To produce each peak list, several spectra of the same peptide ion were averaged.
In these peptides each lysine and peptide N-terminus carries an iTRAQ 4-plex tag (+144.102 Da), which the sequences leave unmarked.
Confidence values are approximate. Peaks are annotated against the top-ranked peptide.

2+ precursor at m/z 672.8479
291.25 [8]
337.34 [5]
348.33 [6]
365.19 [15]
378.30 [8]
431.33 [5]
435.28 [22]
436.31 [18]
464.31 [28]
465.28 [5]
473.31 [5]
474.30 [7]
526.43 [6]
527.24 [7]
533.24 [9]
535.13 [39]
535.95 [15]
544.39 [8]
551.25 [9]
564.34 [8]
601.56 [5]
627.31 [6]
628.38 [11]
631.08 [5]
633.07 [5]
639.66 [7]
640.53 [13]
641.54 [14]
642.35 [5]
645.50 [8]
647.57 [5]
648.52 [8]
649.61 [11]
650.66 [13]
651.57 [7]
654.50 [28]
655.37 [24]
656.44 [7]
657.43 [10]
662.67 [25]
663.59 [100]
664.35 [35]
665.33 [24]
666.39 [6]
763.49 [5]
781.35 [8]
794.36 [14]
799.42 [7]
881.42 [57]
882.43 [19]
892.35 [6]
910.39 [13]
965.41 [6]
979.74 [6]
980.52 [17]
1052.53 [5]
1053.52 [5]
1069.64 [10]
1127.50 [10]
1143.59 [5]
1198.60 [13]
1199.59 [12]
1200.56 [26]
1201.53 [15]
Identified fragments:
- 291.25: y1
- 348.33: y2
- 435.28: y3
- 564.34: y4
- 665.33: y5
- 794.36: y6
- 881.42: y7
- 980.52: y8
- 1143.59: y9
- 365.19: b2
- 464.31: b3
- 551.25: b4
- 781.35: b6
- 910.39: b7
- 533.24: b4-H2O
- 763.49: b6-H2O
- 892.35: b7-H2O
- 337.34: a2
- 663.59: precursor-H2O++
- 465.28: b3 iso1
- 666.39: y5 iso1
- 882.43: y7 iso1
Best hit: GYVSETESGK (99%)
Matched intensity: 45%; Cleavages seen: 9 of 9; Taxon: Arabidopsis thaliana

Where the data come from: The analysed material came from Arabidopsis thaliana. For these spectra the fragmentation method was CID. Fragment tolerance: 0.5 m/z.